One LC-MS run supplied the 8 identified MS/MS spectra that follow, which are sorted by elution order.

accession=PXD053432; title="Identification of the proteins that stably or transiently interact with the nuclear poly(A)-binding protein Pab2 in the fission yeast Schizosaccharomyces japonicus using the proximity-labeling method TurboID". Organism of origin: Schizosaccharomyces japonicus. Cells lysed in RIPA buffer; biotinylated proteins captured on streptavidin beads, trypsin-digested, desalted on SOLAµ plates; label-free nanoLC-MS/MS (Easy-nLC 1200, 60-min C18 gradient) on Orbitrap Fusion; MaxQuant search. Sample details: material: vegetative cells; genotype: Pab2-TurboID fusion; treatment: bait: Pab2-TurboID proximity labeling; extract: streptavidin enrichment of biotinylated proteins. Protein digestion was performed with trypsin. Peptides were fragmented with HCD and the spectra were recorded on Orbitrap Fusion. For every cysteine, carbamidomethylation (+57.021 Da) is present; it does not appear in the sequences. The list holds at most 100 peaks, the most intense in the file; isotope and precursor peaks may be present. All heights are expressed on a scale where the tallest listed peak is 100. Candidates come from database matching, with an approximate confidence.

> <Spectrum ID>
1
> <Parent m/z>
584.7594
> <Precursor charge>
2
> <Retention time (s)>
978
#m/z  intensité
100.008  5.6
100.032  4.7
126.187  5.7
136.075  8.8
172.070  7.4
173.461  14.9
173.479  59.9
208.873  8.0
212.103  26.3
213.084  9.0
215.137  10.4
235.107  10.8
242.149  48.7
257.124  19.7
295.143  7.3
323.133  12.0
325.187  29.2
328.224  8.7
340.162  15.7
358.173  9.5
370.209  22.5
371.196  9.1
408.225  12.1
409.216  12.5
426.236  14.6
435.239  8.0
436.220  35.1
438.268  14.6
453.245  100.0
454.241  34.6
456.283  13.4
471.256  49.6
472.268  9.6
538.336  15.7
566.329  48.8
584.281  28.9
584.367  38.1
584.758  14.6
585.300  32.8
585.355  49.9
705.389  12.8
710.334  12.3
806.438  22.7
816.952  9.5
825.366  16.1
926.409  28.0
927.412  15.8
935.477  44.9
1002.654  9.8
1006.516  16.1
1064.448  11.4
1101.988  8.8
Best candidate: NGATDFDATEK
P(correct): 0.90
Precursor error: -0.1 ppm
Matched intensity: 9%
Order taken from the database: N1-G2, F6-K11
Matched peaks: 710.334 y6 | 825.366 y7 | 926.409 y8 | 172.070 b2 | 584.758 precursor^2 | 927.412 y8 M+1
Apparently also in the isolation window: YAETTQSITR (2+, m/z 585.29): 235.107 b2 | 705.389 y6 | 806.438 y7 | 935.477 y8 | 1006.516 y9

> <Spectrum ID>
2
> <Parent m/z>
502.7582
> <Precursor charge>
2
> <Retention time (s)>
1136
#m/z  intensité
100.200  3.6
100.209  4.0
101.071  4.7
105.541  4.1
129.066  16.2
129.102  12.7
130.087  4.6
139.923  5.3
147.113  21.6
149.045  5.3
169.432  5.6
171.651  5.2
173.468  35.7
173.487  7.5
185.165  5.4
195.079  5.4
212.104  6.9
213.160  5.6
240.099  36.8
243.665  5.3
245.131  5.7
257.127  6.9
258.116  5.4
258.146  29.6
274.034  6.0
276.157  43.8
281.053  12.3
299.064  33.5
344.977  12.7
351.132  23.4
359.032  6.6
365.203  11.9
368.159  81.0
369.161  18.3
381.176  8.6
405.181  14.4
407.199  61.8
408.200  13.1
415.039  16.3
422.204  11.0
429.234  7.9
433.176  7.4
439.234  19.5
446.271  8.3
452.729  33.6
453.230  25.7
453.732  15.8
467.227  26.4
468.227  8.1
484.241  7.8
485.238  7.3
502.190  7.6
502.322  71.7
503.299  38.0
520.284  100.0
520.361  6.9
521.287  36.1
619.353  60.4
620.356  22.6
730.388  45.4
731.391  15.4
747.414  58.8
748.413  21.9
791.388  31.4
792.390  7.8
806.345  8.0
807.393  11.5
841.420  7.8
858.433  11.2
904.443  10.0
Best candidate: EQQVLMEK
P(correct): 0.99
Precursor error: +1.0 ppm
Matched intensity: 57%
Source protein: RNA-binding protein (rmn1, B6K5G4)
Order taken from the database: E1-Q2
Matched peaks: 147.113 y1 | 276.157 y2 | 407.199 y3 | 520.284 y4 | 619.353 y5 | 747.414 y6 | 485.238 b4 | 129.102 y1-H2O | 130.087 y1-NH3 | 258.146 y2-H2O | 730.388 y6-NH3 | 365.203 y6-H2O^2 | 429.234 y7-H2O^2 | 240.099 b2-H2O | 368.159 b3-H2O | 467.227 b4-H2O | 185.165 internal VL-CO | 213.160 internal VL | 245.131 internal LM | 257.127 internal QQ | 101.071 imm(Q) | 369.161 b3-H2O M+1 | 408.200 y3 M+1 | 468.227 b4-H2O M+1 | 521.287 y4 M+1 | 620.356 y5 M+1 | 731.391 y6-NH3 M+1 | 748.413 y6 M+1

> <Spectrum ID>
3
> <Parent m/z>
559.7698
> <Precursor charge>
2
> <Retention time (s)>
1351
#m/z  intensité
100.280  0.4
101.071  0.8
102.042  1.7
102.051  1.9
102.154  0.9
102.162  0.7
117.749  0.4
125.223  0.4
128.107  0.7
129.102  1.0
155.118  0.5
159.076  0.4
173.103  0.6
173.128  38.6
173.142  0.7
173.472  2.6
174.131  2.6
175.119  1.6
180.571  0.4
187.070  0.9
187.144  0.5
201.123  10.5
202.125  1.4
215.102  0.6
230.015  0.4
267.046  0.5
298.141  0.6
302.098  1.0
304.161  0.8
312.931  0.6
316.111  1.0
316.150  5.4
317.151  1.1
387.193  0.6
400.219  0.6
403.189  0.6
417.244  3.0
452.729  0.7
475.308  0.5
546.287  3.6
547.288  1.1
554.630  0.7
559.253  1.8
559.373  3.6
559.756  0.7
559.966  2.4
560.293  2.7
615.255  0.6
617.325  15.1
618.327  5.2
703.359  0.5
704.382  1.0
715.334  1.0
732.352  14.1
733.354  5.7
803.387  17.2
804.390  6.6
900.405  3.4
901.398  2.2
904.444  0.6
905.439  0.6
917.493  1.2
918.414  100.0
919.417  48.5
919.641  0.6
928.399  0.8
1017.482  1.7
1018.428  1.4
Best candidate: TVDADAELER
P(correct): 0.99
Precursor error: -0.1 ppm
Matched intensity: 88%
Source protein: Pre-mRNA-processing protein 45 (prp45, B6K4X3)
Order taken from the database: none
Matched peaks: 175.119 y1 | 304.161 y2 | 417.244 y3 | 546.287 y4 | 617.325 y5 | 732.352 y6 | 803.387 y7 | 918.414 y8 | 1017.482 y9 | 201.123 b2 | 316.150 b3 | 400.219 y3-NH3 | 900.405 y8-H2O | 298.141 b3-H2O | 173.128 a2 | 159.076 internal DA-CO | 187.070 internal DA | 215.102 internal VD | 302.098 internal DAD | 316.111 internal DAE | 174.131 a2 M+1 | 202.125 b2 M+1 | 317.151 b3 M+1 | 547.288 y4 M+1 | 618.327 y5 M+1 | 733.354 y6 M+1 | 804.390 y7 M+1 | 919.417 y8 M+1

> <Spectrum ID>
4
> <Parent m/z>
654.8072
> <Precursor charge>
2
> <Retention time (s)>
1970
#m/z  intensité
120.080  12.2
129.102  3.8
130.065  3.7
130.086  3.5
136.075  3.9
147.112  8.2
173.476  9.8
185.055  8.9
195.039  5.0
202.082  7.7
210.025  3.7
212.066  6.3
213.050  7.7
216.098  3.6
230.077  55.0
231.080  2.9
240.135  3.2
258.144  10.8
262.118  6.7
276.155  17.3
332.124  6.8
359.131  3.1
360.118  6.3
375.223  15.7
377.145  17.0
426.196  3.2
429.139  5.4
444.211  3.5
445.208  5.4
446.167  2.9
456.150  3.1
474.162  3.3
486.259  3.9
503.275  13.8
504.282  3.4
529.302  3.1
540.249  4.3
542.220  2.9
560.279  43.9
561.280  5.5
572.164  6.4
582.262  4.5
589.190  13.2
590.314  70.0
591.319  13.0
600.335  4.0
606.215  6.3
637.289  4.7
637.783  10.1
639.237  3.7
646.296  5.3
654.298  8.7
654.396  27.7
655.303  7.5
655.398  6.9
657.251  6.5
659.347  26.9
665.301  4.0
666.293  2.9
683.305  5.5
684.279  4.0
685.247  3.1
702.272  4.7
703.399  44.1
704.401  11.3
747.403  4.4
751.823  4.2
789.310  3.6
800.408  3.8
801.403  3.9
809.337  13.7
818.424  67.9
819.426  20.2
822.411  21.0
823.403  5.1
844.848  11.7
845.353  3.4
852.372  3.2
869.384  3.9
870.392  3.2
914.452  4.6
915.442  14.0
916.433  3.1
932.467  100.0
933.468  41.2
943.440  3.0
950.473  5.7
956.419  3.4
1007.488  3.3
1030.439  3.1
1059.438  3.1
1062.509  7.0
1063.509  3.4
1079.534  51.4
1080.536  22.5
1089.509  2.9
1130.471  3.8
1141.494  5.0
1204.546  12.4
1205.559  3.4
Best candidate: DNFNDLSQVEK
P(correct): 0.99
Precursor error: +0.4 ppm
Matched intensity: 64%
Source protein: Tubulin specific chaperone cofactor B (alp11, B6JZK0)
Order taken from the database: D1-N2, S7-Q8
Matched peaks: 147.112 y1 | 276.155 y2 | 375.223 y3 | 590.314 y5 | 703.399 y6 | 818.424 y7 | 932.467 y8 | 1079.534 y9 | 230.077 b2 | 377.145 b3 | 606.215 b5 | 129.102 y1-H2O | 130.086 y1-NH3 | 258.144 y2-H2O | 486.259 y4-NH3 | 800.408 y7-H2O | 801.403 y7-NH3 | 914.452 y8-H2O | 915.442 y8-NH3 | 1062.509 y9-NH3 | 212.066 b2-H2O | 213.050 b2-NH3 | 359.131 b3-H2O | 360.118 b3-NH3 | 474.162 b4-NH3 | 589.190 b5-NH3 | 702.272 b6-NH3 | 789.310 b7-NH3 | 202.082 a2 | 646.296 precursor-NH3^2 | 216.098 internal SQ | 262.118 internal NF | 444.211 internal DLSQ | 120.080 imm(F) | 231.080 b2 M+1 | 591.319 y5 M+1 | 704.401 y6 M+1 | 819.426 y7 M+1 | 933.468 y8 M+1 | 1063.509 y9-NH3 M+1 | 1080.536 y9 M+1

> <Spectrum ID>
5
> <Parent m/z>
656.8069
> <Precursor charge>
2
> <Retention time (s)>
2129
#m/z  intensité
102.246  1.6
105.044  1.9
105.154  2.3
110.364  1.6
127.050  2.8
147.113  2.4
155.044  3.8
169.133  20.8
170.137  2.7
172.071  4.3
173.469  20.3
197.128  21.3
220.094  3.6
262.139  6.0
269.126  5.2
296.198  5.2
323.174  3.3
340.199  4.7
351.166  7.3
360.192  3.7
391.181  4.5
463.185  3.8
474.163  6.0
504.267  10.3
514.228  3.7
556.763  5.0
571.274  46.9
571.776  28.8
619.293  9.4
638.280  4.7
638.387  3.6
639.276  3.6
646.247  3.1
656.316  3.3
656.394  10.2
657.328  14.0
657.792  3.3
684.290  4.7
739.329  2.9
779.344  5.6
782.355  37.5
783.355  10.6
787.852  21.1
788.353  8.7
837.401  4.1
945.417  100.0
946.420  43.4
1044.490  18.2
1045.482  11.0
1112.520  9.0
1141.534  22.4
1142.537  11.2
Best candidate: GNPVYYDLEDK
P(correct): 0.99
Precursor error: +0.7 ppm
Matched intensity: 72%
Source protein: Serine hydroxymethyltransferase (shm1, B6JYU6)
Order taken from the database: G1-N2
Matched peaks: 147.113 y1 | 262.139 y2 | 391.181 y3 | 504.267 y4 | 619.293 y5 | 782.355 y6 | 945.417 y7 | 1044.490 y8 | 1141.534 y9 | 571.274 y9^2 | 172.071 b2 | 269.126 b3 | 155.044 b2-NH3 | 351.166 b4-NH3 | 514.228 b5-NH3 | 169.133 internal PV-CO | 197.128 internal PV | 360.192 internal PVY | 638.280 internal PVYYD | 170.137 internal PV-CO M+1 | 571.776 y9^2 M+1 | 783.355 y6 M+1 | 946.420 y7 M+1 | 1142.537 y9 M+1

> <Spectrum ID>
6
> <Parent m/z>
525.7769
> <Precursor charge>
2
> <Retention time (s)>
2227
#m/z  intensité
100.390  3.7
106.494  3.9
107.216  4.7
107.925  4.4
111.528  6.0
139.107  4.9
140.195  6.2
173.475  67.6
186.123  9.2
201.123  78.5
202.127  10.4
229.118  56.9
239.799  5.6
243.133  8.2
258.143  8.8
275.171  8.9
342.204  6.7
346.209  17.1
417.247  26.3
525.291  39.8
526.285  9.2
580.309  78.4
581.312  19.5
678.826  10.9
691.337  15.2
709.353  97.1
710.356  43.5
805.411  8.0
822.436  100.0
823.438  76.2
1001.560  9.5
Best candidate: DLLEYAAQK
P(correct): 0.99
Precursor error: -0.1 ppm
Matched intensity: 78%
Source protein: Argininosuccinate synthase (arg12, B6K771)
Order taken from the database: D1-L2, Q8-K9
Matched peaks: 275.171 y2 | 346.209 y3 | 417.247 y4 | 580.309 y5 | 709.353 y6 | 822.436 y7 | 229.118 b2 | 342.204 b3 | 258.143 y2-NH3 | 691.337 y6-H2O | 805.411 y7-NH3 | 201.123 a2 | 243.133 internal LE | 202.127 a2 M+1 | 581.312 y5 M+1 | 710.356 y6 M+1 | 823.438 y7 M+1

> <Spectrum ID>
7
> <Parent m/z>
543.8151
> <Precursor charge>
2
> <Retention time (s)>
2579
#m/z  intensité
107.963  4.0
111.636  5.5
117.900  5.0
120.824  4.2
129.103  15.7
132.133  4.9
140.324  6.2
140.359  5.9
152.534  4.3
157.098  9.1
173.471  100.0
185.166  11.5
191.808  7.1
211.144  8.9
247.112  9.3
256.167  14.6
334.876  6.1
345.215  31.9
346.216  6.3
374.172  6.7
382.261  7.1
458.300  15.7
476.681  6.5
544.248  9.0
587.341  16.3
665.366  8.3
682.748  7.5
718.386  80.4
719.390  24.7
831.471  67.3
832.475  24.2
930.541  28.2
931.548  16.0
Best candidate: GVVLMELPTK
P(correct): 0.99
Precursor error: +0.2 ppm
Matched intensity: 62%
Source protein: Fatty acid synthase subunit beta (fas1, B6K5Y1)
Order taken from the database: G1-V2, P8-K10
Matched peaks: 345.215 y3 | 458.300 y4 | 587.341 y5 | 718.386 y6 | 831.471 y7 | 930.541 y8 | 157.098 b2 | 256.167 b3 | 129.103 a2 | 211.144 internal LP | 346.216 y3 M+1 | 719.390 y6 M+1 | 832.475 y7 M+1 | 931.548 y8 M+1

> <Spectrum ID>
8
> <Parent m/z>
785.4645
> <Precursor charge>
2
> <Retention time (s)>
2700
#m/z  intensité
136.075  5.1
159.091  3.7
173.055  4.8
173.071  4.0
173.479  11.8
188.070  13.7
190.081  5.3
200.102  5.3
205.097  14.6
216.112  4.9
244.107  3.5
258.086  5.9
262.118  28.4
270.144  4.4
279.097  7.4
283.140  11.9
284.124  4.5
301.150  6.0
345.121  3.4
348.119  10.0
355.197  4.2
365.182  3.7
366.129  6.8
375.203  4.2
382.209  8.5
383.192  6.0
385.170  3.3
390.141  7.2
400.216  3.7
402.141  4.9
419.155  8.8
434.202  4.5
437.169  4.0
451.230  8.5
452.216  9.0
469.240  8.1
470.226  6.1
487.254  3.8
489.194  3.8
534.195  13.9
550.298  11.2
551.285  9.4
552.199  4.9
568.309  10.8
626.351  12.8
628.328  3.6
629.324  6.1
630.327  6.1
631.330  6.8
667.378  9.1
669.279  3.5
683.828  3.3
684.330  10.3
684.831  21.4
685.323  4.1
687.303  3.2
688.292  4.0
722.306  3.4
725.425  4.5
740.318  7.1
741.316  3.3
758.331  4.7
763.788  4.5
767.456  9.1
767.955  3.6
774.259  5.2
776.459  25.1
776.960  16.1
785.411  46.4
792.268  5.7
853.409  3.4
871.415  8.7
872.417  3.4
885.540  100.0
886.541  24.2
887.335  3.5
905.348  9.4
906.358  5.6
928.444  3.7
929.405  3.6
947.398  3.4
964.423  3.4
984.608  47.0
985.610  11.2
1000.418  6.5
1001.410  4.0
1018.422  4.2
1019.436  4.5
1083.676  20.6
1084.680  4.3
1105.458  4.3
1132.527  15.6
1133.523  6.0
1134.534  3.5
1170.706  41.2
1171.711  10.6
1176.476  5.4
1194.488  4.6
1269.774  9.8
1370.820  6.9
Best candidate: QATVSVVPAASSLVIK
P(correct): 0.90
Precursor error: +0.4 ppm
Matched intensity: 43%
Order taken from the database: Q1-A2, P8-K16
Matched peaks: 885.540 y9 | 984.608 y10 | 1083.676 y11 | 1170.706 y12 | 1269.774 y13 | 1370.820 y14 | 200.102 b2 | 301.150 b3 | 400.216 b4 | 487.254 b5 | 283.140 b3-H2O | 284.124 b3-NH3 | 382.209 b4-H2O | 383.192 b4-NH3 | 469.240 b5-H2O | 470.226 b5-NH3 | 568.309 b6-H2O | 667.378 b7-H2O | 776.459 precursor-H2O^2 | 776.960 precursor-H2O^2 M+1 | 886.541 y9 M+1 | 985.610 y10 M+1 | 1084.680 y11 M+1 | 1171.711 y12 M+1